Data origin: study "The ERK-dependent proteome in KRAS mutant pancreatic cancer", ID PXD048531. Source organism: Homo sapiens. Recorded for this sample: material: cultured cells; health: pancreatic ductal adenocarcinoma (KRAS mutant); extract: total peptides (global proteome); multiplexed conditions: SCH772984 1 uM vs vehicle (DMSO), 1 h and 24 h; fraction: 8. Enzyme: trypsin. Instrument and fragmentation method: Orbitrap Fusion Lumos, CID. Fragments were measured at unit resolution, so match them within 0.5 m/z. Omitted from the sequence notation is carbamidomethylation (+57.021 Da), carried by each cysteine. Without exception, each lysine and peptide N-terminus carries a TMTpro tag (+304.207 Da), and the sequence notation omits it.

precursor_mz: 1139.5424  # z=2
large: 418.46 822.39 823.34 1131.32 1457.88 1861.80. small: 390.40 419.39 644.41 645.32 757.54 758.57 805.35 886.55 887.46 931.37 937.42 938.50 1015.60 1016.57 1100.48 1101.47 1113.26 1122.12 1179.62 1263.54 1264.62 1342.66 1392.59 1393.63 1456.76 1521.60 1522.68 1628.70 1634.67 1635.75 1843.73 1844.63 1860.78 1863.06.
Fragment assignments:
822.39,y8
937.42,y9
1100.48,y10
1263.54,y11
1392.59,y12
1521.60,y13
1634.67,y14
1860.78,y16
418.46,b1
644.41,b3
757.54,b4
886.55,b5
1015.60,b6
1456.76,b9
805.35,y8-NH3
1843.73,y16-NH3
390.40,a1
1131.32,parent-NH3++
419.39,b1 isotope
823.34,y8 isotope
887.46,b5 isotope
938.50,y9 isotope
1016.57,b6 isotope
1844.63,y16-NH3 isotope
Assignment: LPEIEEYYDGNTSSNSR
Conf.: 99%
Runners-up: none
Chemical formula: C91[13C]7H149N23[15N]2O37
Monoisotopic mass: 2277.0722 Da
Share of listed intensity explained: 51%
From protein: ATP-dependent RNA helicase DDX50 (DDX50, Q9BQ39)
Residues: 661-677
Observed mass: 2277.070 Da
Order not shown by the fragments: P2-E3, G10-R17